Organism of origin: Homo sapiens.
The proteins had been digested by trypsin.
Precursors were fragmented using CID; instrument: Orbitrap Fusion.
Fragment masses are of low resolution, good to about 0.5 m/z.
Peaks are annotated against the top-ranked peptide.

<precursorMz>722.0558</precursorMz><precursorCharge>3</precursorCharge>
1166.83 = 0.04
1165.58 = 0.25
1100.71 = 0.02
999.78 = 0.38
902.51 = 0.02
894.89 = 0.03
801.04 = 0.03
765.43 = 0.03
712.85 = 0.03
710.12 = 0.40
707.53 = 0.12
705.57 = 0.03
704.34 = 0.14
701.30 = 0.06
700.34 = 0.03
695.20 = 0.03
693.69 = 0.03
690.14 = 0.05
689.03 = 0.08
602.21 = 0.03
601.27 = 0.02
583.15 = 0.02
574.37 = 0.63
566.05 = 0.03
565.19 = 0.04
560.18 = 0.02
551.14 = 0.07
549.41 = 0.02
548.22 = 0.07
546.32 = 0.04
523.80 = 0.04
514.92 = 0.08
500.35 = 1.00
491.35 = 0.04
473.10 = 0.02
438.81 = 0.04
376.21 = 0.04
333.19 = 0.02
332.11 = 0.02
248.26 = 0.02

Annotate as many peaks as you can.
376.21 is y1; 500.35 is y7++; 523.80 is b9-H2O++; 546.32 is y2; 574.37 is b10-H2O++; 583.15 is b10++; 601.27 is y9++; 704.34 is y4; 765.43 is b14-H2O++; 894.89 is b16++; 902.51 is y6; 999.78 is y7; 1100.71 is y8; 1165.58 is b10

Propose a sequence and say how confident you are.
  [+229.1629]-SATDGNTSTTPPTSAK[+42.0106]K[+229.1629]	0.99